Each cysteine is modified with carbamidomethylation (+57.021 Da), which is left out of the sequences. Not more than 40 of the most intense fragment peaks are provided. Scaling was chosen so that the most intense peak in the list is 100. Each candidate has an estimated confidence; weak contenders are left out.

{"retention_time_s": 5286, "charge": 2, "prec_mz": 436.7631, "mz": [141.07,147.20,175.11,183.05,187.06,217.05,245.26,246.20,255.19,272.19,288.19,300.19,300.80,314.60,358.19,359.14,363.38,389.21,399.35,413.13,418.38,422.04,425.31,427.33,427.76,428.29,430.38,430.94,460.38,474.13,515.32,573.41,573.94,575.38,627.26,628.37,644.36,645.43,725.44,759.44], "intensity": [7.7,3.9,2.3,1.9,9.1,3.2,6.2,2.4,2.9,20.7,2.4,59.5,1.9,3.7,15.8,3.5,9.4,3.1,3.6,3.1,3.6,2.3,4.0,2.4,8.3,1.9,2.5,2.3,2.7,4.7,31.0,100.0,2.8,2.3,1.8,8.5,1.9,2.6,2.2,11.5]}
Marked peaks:
y(1) +K: 147.20
y(5): 573.41
y(6) +W: 759.44
b(2) +LW: 300.19
b(3) +V: 399.35
a(2): 272.19
parent-H2O++: 427.76
Rank 1: LWVDLVK
Match confidence: high, 99%
Modifications: none | Molecular formula: C43H69N9O10 | Calculated mass: 871.5167 Da | Precursor error: -5.8 ppm | Share of listed intensity explained: 57% | Backbone bonds with an ion: 4 of 6 | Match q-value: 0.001 | Protein match: Transmembrane protein (AB1Y20_002155, A0AB34J845) | Observed mass: 871.512 Da | Stretches of unproven order: D4-V6

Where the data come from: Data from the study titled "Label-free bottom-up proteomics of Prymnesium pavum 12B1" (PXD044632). Organism: Prymnesium parvum. Sample conditions: strain: 12B1; material: lyophilized cell pellet; extract: tryptic peptides (urea/SDS lysate). Proteins were proteolysed with trypsin. The peptide ions were fragmented by CID; the mass spectrometer was Orbitrap Fusion. MS2 resolution: low (0.5 m/z tolerance).